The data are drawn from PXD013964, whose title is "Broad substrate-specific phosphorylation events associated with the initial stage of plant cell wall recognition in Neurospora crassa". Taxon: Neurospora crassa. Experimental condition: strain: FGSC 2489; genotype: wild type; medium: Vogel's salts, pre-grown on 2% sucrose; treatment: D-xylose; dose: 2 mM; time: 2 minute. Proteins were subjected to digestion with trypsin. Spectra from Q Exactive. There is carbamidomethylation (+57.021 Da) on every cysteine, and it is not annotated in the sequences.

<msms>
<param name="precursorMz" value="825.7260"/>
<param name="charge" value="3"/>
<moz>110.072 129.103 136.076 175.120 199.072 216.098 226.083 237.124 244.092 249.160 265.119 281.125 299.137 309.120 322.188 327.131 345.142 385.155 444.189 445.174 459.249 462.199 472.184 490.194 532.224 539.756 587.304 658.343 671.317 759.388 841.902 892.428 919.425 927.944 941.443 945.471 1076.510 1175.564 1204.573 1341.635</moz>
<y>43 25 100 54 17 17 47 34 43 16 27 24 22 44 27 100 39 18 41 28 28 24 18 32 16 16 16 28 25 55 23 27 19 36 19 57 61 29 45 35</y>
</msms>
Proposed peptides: {"ENTYIATGVGQHQMWTAQHFR": "very high"}
Precursor error: +0.5 ppm | Intensity explained: 74% | Bond coverage: 15 of 20 | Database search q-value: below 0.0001 | From protein: Acetolactate synthase (NCU07982, V5INN6) | Taxon: Neurospora crassa | Observed mass: 2474.156 Da | Residues the ladder does not order: E1-N2, Y4-I5, G8-Q11
Fragment matches: Imm-Y (136.076); b3-H2O (327.131); y8 (1076.510); y7 (945.471); y6 (759.388); y1 (175.120); b2-H2O (226.083); y9 (1204.573); b2 (244.092); Imm-H (110.072); b3 (345.142); y16 2+ (927.944); y10 (1341.635); internal-TY-CO (237.124); b4-H2O (490.194); y3 (459.249); y5 (658.343); y2 (322.188); internal-TY (265.119); y15 2+ (892.428); y10 2+ (671.317); y14 2+ (841.902); y16-NH3 2+ (919.425); a2 (216.098); y4 (587.304)